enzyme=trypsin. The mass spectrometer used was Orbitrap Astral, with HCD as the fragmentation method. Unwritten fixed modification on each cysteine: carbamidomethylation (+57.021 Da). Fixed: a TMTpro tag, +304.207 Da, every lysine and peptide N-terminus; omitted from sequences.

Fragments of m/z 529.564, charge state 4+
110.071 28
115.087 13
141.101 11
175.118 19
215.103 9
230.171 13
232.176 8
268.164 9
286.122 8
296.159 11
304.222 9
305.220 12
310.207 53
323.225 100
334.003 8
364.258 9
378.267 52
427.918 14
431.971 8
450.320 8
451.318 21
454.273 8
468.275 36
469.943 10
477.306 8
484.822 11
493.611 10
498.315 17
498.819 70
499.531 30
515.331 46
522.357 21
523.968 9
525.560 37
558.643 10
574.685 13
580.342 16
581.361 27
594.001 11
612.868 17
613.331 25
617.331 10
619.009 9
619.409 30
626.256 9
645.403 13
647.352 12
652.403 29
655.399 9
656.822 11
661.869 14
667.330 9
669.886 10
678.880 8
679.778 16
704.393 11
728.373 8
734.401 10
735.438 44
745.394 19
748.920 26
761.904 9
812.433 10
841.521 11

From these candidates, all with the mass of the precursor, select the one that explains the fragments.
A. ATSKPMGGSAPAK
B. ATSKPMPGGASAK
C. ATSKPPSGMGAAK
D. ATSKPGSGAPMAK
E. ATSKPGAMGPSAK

A, i.e. ATSKPMGGSAPAK. Compare the matched b and y ions: 8 for A, 5 for B, 4 for C, 4 for D and 4 for E.

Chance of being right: 99%
Peak annotations:
451.318: y1 +K
522.357: y2 +A
619.409: y3 +P
310.207: y3++
498.819: b4++
612.868: b6++ +PM
669.886: b8++ +GG
748.920: b10++ +SA
704.393: b9-H2O++
286.122: int(PMG)